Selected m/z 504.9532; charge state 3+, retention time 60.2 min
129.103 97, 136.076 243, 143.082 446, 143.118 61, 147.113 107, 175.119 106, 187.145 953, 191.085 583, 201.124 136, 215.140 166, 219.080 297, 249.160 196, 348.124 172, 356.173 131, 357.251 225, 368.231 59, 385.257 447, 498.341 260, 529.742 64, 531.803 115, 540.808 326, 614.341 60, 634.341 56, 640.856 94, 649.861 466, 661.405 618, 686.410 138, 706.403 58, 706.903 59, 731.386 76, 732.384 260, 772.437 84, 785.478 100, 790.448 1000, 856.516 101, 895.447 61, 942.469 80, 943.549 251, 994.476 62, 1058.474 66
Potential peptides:
1. TIAFHSAVSLEPIK (near certain, 99%)
PTMs: none; Formula: C70H113N17O20; Precursor mass error: +2.0 ppm; Backbone bonds with an ion: 10 of 13
Peaks accounted for: 187.145 = a2, 649.861 = y12^2, 540.808 = y10^2, 943.549 = y9, 357.251 = y3, 215.140 = b2, 686.410 = y6, 356.173 = internal AFH, 531.803 = y10-H2O^2, 147.113 = y1, 856.516 = y8, 785.478 = y7, 129.103 = y1-H2O, 640.856 = y12-H2O^2, 614.341 = y11^2, 706.903 = y13^2 M+1, 706.403 = y13^2
Looks chimeric with: SMEYLPLR, 2+, precursor 504.76. Ions: 175.119 = y1, 219.080 = b2, 348.124 = b3, 385.257 = y3, 498.341 = y4, 661.405 = y5, 790.448 = y6

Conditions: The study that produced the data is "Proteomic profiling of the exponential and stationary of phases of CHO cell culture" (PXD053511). Sample species: Cricetulus griseus. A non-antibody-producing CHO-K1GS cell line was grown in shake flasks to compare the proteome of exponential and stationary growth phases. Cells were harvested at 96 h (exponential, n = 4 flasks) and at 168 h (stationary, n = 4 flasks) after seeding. Conditions of this sample: strain: CHO-K1GS (non-antibody producing); material: cell pellet; medium: CD FortiCHO with 4 mM L-glutamine; treatment: cycloheximide before harvest; dose: 100 µg/ml for 5 min; time: 96 h (exponential phase). Enzyme used for proteolysis: trypsin. Fragmentation: HCD; instrument: Orbitrap Eclipse.